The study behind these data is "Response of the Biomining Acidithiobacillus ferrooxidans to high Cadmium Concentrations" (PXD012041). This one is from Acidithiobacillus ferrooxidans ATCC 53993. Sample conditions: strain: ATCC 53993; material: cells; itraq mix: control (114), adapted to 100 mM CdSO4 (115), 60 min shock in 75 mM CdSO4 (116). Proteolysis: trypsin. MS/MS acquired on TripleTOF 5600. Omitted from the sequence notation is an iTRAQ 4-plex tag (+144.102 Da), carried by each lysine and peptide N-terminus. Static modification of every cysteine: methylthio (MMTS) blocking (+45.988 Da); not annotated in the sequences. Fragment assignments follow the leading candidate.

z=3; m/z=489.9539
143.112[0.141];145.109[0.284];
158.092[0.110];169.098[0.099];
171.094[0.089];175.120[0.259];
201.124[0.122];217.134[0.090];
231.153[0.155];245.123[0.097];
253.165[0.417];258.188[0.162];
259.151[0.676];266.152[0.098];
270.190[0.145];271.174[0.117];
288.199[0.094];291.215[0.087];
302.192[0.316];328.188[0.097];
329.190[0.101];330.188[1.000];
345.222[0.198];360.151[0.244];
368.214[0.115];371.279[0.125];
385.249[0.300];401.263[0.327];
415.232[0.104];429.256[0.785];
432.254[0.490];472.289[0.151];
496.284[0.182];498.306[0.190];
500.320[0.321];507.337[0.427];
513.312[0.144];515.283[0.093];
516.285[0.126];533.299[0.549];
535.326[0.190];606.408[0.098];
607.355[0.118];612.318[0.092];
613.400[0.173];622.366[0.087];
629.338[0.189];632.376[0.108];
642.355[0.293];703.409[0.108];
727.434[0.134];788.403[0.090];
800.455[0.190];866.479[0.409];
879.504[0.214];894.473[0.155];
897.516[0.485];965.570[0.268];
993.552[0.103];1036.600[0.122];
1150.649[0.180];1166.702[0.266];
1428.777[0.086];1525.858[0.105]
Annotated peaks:
  175.12 y1
  288.20 y2
  385.25 y3
  513.31 y4
  642.36 y5
  258.19 b1
  371.28 b2
  500.32 b3
  613.40 b4
  727.43 b5
  158.09 y1-NH3
  270.19 y2-H2O
  271.17 y2-NH3
  496.28 y4-NH3
  145.11 intact tag
Sequence: IIELNVEQPLR (prob. 0.99)
Molecular formula: C63[13C]3H114N17[15N]O19; Intensity explained: 20%; Cleavages seen: 10 of 10; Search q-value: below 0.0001; Residues the ladder does not order: none